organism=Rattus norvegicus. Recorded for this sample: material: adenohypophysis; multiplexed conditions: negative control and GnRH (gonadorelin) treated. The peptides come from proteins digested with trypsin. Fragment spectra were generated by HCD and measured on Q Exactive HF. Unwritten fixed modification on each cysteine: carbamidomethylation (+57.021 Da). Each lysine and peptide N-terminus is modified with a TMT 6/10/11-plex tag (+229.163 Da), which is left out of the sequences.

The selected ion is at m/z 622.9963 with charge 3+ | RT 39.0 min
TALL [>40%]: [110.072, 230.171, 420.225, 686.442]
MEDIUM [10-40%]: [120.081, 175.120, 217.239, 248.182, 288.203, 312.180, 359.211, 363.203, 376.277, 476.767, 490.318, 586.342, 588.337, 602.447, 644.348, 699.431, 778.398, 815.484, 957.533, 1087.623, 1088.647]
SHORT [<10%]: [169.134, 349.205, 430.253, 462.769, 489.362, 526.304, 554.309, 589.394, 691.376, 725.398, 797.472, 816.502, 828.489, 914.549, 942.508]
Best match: ELNLQDFSHLEHR
Reliability: 0.99
PTMs: only the fixed ones
Elemental formula: C79[13C]4H128N23[15N]O25
Theoretical neutral mass: 1865.9587 Da
Intensity explained: 29%
Bond coverage: 9 of 12
Organism: Rattus norvegicus
Stretches of unproven order: L2-N3, Q5-D6, L10-E11
Assigned peaks: 110.072 is imm H, 120.081 is imm F, 175.120 is y1+, 230.171 is tag ion, 312.180 is y2+, 359.211 is b1+, 554.309 is y4+, 586.342 is b3+, 691.376 is y5+, 699.431 is b4+, 778.398 is y6+, 942.508 is b6+